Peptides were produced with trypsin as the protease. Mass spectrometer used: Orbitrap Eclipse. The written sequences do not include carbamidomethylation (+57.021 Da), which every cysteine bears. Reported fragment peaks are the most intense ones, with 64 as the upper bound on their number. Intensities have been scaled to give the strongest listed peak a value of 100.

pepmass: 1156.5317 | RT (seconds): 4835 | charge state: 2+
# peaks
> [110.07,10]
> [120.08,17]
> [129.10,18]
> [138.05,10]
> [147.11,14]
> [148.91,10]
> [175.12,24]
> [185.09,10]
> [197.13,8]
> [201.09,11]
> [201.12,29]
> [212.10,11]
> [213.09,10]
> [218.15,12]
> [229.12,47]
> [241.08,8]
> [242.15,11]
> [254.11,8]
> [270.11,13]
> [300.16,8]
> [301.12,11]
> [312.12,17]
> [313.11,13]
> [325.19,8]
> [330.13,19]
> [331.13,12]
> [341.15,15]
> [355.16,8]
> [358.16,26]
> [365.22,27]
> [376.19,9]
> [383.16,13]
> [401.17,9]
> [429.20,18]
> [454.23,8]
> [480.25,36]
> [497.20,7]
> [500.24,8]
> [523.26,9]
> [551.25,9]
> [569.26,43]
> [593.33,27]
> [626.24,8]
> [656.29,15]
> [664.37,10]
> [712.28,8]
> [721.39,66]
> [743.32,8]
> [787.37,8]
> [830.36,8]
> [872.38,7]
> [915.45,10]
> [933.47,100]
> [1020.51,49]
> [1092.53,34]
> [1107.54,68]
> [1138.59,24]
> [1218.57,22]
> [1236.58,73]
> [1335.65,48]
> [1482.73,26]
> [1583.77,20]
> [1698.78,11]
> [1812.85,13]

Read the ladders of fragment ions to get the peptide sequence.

The precursor has m/z 1156.5317 and charge 2+, which gives a neutral mass of 2311.049 Da.

y-ion series, C-terminus onward, starting at 19.018 (water plus a proton):
y1 147.11: +128.09 = K
y2 218.15: +71.04 = A
y3 365.22: +147.07 = F
y4 480.25: +115.03 = D
y5 593.33: +113.08 = L/I
y6 664.37: +71.04 = A
y7 721.39: +57.02 = G
y9 933.47: +212.08 = a gap that fits D + P (order open)
y10 1020.51: +87.04 = S
y11 1107.54: +87.03 = S
y12 1236.58: +129.04 = E
y13 1335.65: +99.07 = V
y14 1482.73: +147.08 = F
y15 1583.77: +101.04 = T
y16 1698.78: +115.01 = D
Last y ion to whole peptide (MH+): 613.28 = a gap (residues unknown)

Here is the b series, read from the N-terminus and starting from a proton (1.007):
b2 229.12: +228.11 = a gap that fits D + L/I, or E + V, or M + P (order open)
b3 358.16: +129.04 = E
b4 429.20: +71.04 = A
b5 500.24: +71.04 = A
b? 830.36: +330.12 = a gap (residues unknown)

b 500.24 plus y 1698.78 differs from the neutral mass plus two protons by 114.04 = N

Reading, N- to C-terminus: {228.11}EAANDTFVESS{212.08}GALDFAK (unresolved stretches are given as masses). L = Leu or Ile.

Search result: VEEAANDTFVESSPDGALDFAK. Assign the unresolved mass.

Gap 228.11 -> VE (228.111)
Gap 212.08 -> PD (212.080)
Its calculated mass is 2311.049 Da, and the precursor gives 2311.049.

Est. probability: 0.99
Labelled peaks: 147.11 [y1], 218.15 [y2], 365.22 [y3], 480.25 [y4], 593.33 [y5], 664.37 [y6], 721.39 [y7], 933.47 [y9], 1020.51 [y10], 1107.54 [y11], 1236.58 [y12], 1335.65 [y13], 1482.73 [y14], 1583.77 [y15], 1698.78 [y16], 1812.85 [y17], 229.12 [b2], 358.16 [b3], 429.20 [b4], 500.24 [b5], 830.36 [b8], 129.10 [y1-H2O], 915.45 [y9-H2O], 1218.57 [y12-H2O], 712.28 [b7-NH3], 201.12 [a2], 185.09 [int(SP)], 201.09 [int(EA)], 213.09 [int(PD)], 242.15 [int(GAL)], 270.11 [int(PDG)], 300.16 [int(ALD)], 301.12 [int(AND)], 312.12 [int(EEA-H2O)], 313.11 [int(NDT-H2O)], 330.13 [int(EEA)], 331.13 [int(NDT)], 341.15 [int(PDGA)], 376.19 [int(FVE)], 401.17 [int(EEAA)], 454.23 [int(PDGAL)], 569.26 [int(PDGALD)], 120.08 [immonium F]